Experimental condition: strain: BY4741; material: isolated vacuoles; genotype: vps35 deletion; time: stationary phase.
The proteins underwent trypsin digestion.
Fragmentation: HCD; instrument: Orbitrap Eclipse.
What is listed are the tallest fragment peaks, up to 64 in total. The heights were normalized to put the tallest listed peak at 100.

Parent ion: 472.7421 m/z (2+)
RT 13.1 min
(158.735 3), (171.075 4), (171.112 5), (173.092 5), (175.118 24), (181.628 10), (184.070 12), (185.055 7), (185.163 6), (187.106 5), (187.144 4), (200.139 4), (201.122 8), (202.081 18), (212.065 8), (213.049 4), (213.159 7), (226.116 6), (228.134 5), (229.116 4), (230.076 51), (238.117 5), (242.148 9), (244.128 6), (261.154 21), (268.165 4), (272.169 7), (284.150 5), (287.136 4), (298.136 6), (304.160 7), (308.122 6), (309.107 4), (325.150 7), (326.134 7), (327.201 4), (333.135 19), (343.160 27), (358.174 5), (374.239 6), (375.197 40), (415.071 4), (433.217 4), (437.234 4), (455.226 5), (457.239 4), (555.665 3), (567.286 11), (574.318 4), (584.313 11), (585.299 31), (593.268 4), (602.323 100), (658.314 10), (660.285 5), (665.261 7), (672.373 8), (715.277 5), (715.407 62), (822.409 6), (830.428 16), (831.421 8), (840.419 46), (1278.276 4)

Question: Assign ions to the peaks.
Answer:
| m/z | ion |
|---|---|
| 171.112 | int(VA) |
| 175.118 | y1 |
| 200.139 | int(QV-CO) |
| 201.122 | int(DL-CO) |
| 202.081 | a2 |
| 212.065 | b2-H2O |
| 213.049 | b2-NH3 |
| 228.134 | int(QV) |
| 229.116 | int(DL) |
| 230.076 | b2 |
| 242.148 | int(LQ) |
| 287.136 | y2-NH3 |
| 304.160 | y2 |
| 325.150 | b3-H2O |
| 326.134 | b3-NH3 |
| 343.160 | b3 |
| 358.174 | y3-NH3 |
| 375.197 | y3 |
| 457.239 | y4-NH3 |
| 584.313 | y5-H2O |
| 585.299 | y5-NH3 |
| 602.323 | y5 |
| 715.407 | y6 |
| 830.428 | y7 |

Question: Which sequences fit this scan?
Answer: NDLQVAER
Confidence: confident

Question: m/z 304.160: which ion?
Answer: The ion y2 gives the peak at m/z 304.160; it corresponds to the last 2 residues (ER), charge 1+.

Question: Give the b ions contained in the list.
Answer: b2 and b3.

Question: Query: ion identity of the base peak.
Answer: That peak, m/z 602.323, is y5: the last 5 residues (QVAER), charge 1+.

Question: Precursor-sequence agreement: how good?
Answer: Error in ppm: -2.8 (calculated m/z 472.7434).